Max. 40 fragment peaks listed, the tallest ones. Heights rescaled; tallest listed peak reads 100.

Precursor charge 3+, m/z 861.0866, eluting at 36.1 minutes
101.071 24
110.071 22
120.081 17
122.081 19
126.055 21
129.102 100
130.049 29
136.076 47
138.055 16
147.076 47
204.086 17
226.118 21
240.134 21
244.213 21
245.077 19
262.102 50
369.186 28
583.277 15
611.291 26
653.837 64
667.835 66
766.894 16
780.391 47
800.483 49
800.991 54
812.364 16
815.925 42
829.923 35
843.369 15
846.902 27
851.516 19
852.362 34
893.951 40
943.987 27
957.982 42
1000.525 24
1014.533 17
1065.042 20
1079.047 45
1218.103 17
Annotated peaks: 147.076: y1 | 262.102: y2 | 611.291: b10++ | 667.835: b11++ | 780.391: b13++ | 829.923: b14++ | 893.951: b15++ | 957.982: b16++ | 1014.533: b17++ | 1079.047: b18++ | 1218.103: b20++ | 130.049: y1-NH3 | 245.077: y2-NH3 | 226.118: PQ internal | 101.071: Imm-Q | 136.076: Imm-Y
Match: RYNLERMSNGLPQVQQIEYDQ
Confidence in the match: very strong, 99%
Lower-ranked matches: n/a
Mods: none | Formula: C110H173N33O37S | Explained intensity: 45% | Organism: Diaphorina citri | Residues the ladder does not order: R1-G10, P12-Q13

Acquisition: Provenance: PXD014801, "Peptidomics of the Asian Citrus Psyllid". Derived from Diaphorina citri. The samples were not digested with a protease. Spectra from Orbitrap Fusion Lumos.